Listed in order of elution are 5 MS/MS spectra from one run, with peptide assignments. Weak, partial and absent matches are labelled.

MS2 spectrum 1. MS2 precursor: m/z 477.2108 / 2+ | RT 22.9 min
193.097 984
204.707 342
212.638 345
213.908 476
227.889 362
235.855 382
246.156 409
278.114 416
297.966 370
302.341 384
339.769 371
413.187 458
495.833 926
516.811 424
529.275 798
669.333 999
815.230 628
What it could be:
1. GYGM[+15.9949]GPEAR, probability 50%
Peak assignments:
m/z 246.156: y2 +AR
m/z 529.275: y5 +GPE
m/z 278.114: b3 +GYG
m/z 669.333: y7-CH4SO
m/z 193.097: a2

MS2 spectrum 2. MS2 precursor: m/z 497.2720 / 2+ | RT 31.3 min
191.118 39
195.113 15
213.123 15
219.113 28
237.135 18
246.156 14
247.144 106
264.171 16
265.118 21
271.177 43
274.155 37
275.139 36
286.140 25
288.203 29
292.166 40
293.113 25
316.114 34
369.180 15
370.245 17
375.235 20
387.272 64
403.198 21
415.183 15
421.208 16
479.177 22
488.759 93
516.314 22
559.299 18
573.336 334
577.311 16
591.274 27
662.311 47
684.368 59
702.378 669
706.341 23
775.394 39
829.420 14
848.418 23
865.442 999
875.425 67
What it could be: unidentified

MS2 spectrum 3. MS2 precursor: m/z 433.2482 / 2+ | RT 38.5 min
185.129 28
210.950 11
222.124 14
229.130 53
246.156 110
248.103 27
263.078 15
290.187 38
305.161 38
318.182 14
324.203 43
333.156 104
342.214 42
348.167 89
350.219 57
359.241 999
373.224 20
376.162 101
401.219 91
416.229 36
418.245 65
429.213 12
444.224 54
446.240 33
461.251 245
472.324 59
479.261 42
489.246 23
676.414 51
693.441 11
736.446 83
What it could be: no peptide assigned

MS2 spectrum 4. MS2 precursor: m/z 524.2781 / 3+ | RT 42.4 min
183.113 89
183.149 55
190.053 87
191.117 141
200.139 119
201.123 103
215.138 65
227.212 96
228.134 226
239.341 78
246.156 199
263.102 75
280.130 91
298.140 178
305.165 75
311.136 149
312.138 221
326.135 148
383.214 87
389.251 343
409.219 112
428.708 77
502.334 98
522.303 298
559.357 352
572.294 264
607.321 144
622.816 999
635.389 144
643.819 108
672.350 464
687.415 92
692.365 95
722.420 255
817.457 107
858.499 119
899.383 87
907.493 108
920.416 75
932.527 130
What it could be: unidentified

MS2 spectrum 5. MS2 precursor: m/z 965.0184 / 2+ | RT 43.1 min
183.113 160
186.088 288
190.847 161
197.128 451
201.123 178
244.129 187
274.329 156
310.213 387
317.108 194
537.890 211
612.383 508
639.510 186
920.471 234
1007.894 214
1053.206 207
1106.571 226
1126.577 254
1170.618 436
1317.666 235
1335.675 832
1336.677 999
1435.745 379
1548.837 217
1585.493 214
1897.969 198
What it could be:
1. GQPVLVGTASVEVSETLSR, probability 60%
Peak assignments:
m/z 920.471: y8
m/z 1106.571: y10 +SV
m/z 1335.675: y13 +GTA
m/z 186.088: b2 +GQ
m/z 1317.666: y13-H2O
m/z 1435.745: b15-H2O
m/z 310.213: internal PVL
m/z 1336.677: y13 13C

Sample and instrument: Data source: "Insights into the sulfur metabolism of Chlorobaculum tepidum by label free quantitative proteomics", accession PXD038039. In terms of species, the sample is from Chlorobaculum tepidum TLS. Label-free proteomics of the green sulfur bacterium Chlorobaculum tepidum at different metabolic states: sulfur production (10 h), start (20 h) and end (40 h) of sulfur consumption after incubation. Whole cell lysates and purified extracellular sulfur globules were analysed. The sample was digested using trypsin. Fragment ions were generated by HCD.